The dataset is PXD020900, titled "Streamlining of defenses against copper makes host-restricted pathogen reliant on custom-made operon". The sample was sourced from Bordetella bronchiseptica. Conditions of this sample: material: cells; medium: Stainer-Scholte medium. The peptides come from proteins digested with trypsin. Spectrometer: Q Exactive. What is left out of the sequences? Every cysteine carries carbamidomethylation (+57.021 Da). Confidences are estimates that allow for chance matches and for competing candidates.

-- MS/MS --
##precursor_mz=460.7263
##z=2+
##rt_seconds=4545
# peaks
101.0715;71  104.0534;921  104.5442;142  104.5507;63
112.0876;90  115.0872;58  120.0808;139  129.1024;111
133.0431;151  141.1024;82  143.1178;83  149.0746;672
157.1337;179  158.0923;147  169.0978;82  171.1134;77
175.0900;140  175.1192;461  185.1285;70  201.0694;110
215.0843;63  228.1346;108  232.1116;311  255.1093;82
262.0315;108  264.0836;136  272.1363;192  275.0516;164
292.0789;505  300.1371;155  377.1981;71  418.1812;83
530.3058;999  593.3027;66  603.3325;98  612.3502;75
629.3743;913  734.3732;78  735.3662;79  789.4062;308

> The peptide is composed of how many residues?
8 residues long.

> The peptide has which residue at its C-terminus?
R (arginine).

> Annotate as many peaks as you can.
104.05 (immonium M), 112.09 (immonium R-NH3), 133.04 (immonium C(cam)), 143.12 (int. VA-CO), 158.09 (y1-NH3), 171.11 (int. VA), 175.12 (y1), 228.13 (int. LN), 264.08 (a2), 272.14 (y2-NH3), 292.08 (b2), 530.31 (y5), 612.35 (y6-NH3), 629.37 (y6), 789.41 (y7)

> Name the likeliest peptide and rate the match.
MCVAGLNR
Conf.: 0.99
Could also be: -